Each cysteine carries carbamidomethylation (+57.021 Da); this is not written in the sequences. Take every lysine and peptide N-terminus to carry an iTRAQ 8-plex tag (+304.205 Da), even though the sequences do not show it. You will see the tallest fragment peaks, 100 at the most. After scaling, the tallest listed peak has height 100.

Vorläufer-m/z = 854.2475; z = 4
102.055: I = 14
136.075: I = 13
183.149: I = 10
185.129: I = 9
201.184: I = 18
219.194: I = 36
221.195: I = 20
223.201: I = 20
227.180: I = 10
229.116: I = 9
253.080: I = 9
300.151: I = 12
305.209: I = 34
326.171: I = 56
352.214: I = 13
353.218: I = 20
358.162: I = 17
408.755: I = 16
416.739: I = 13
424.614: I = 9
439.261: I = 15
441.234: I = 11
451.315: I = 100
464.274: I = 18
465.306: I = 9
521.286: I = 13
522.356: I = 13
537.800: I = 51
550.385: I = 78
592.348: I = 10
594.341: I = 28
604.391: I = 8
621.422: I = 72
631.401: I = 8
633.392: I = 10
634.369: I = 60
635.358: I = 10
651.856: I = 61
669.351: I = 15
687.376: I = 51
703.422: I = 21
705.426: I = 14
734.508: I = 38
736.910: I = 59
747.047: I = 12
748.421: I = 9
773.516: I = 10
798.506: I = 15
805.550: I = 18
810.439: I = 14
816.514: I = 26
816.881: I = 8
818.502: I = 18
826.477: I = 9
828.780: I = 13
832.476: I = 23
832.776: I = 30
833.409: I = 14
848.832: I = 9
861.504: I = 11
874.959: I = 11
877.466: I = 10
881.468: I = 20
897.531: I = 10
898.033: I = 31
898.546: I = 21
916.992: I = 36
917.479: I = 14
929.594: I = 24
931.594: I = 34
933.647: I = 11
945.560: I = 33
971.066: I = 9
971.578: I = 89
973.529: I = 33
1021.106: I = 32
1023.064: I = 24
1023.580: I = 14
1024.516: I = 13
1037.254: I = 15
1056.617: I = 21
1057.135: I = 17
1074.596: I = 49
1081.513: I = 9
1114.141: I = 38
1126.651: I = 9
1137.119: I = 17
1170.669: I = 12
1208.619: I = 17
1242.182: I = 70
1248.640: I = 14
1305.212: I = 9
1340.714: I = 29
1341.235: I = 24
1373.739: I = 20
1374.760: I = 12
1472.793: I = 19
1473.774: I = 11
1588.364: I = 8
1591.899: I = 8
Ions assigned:
  451.315 y1
  550.385 y2
  621.422 y3
  734.508 y4
  805.550 y5
  898.033 y11²⁺
  971.578 y12²⁺
  1021.106 y13²⁺
  1056.617 y14²⁺
  1114.141 y15²⁺
  1170.669 y16²⁺
  861.504 y18³⁺
  521.286 b2
  634.369 b3
  832.476 b5
  945.560 b6
  1074.596 b7
  1373.739 b10
  1472.793 b11
  1126.651 b15²⁺
  1305.212 b18²⁺
  1340.714 b19²⁺
  604.391 y3-NH3
  358.162 int(ELD)
  441.234 int(Q[Deamidated]LPT)
  102.055 Imm-E
Peptide call: SQ[Deamidated]LPTLELDAVFEAKEDLALAVK (near certain)
Modified residues: deamidation on Q2; Calculated mass: 3412.9473 Da; Mass error: +4.0 ppm; Explained intensity: 38%; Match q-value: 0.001; From protein: Band 7 domain-containing protein (PTTT1_LOCUS53803, A0A8J9XAH0); Residues: 104-126; Precursor neutral mass: 3412.961 Da

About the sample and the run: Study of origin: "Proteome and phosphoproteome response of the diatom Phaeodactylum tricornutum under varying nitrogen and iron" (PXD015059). The biological source of the sample is Phaeodactylum tricornutum. Recorded for this sample: material: cells. The digesting enzyme was trypsin. Acquisition instrument: LTQ Orbitrap Velos.